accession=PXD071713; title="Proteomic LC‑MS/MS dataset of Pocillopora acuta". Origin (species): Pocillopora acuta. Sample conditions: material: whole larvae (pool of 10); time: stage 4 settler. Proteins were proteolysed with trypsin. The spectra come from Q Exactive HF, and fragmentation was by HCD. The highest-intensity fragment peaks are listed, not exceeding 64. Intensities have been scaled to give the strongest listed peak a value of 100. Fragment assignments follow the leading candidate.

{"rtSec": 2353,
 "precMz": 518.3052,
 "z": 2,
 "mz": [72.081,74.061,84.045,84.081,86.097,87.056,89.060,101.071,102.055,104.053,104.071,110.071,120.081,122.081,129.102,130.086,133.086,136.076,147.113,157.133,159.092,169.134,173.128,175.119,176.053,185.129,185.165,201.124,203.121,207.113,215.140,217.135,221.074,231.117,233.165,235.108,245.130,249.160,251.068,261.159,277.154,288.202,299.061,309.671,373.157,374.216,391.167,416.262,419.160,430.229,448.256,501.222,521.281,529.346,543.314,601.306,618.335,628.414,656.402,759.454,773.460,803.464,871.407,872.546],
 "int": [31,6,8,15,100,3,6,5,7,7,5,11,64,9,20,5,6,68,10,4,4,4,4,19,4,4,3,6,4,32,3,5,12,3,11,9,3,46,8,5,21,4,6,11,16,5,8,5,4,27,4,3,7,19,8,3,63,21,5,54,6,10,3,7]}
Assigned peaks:
175.119  y1 +R
288.202  y2 +L
416.262  y3 +Q
529.346  y4 +L
628.414  y5 +V
759.454  y6 +M
872.546  y7 +L
277.154  b2 +YL
249.160  a2
203.121  int. MV-CO
217.135  int. LM-CO
231.117  int. MV
245.130  int. LM
72.081  Imm-V
84.045  Imm-Q-NH3
86.097  Imm-L/I
101.071  Imm-Q
104.053  Imm-M
136.076  Imm-Y
Shortlist:
1. YLMVLQLR: 99%
Modified residues: none
Elemental formula: C48H82N12O11S
Calculated mass: 1034.5947 Da
Bond coverage: 7 of 7
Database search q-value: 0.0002
Precursor neutral mass: 1034.596 Da
Residues the ladder does not order: none